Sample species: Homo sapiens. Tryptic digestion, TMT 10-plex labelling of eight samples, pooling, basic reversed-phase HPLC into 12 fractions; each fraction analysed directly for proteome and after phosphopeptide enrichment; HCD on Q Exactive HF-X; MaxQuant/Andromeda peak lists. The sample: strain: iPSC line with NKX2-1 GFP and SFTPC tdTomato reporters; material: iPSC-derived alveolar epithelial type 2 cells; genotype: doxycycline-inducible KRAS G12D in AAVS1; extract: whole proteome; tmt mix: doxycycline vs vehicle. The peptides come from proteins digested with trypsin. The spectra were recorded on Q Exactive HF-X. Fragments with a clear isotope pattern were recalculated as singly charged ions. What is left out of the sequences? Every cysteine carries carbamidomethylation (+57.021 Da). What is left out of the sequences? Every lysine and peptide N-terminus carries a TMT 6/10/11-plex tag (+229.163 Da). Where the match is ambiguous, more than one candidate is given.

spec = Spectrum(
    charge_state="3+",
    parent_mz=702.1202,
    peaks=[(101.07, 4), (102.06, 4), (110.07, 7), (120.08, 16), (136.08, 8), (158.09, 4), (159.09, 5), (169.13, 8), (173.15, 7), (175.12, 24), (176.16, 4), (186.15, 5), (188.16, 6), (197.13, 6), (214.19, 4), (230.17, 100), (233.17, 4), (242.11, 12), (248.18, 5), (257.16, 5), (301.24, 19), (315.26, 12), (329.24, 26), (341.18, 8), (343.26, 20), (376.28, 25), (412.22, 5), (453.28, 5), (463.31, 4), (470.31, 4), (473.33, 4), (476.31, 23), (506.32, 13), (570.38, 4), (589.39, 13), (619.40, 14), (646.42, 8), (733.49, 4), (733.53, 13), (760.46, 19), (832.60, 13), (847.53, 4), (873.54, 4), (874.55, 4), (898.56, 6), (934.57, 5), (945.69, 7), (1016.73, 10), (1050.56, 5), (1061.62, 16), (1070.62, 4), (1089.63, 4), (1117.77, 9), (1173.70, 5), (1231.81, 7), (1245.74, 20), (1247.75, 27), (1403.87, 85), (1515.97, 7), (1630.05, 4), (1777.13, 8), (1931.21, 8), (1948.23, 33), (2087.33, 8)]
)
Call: VFIGNLNTALVKK 90% / VFIGNLNTAIVKK 10%
The I/L forms fit the peaks equally well.
PTMs: only the fixed ones; Molecular formula: C90[13C]12H173N20[15N]3O23; Calculated mass: 2103.3388 Da; Precursor error: -0.0 ppm; Share of listed intensity explained: 42%; Bonds covered: 12 of 12
Annotated peaks, taking the likeliest candidate:
* 120.08 = imm(F)
* 230.17 = tag ion
* 301.24 = a1
* 329.24 = b1
* 376.28 = y1
* 476.31 = b2
* 589.39 = b3
* 646.42 = b4
* 733.53 = y2
* 760.46 = b5
* 832.60 = y3
* 873.54 = b6
* 874.55 = b6 isotope
* 945.69 = y4
* 1016.73 = y5
* 1070.62 = b8-H2O
* 1117.77 = y6
* 1231.81 = y7
* 1515.97 = y10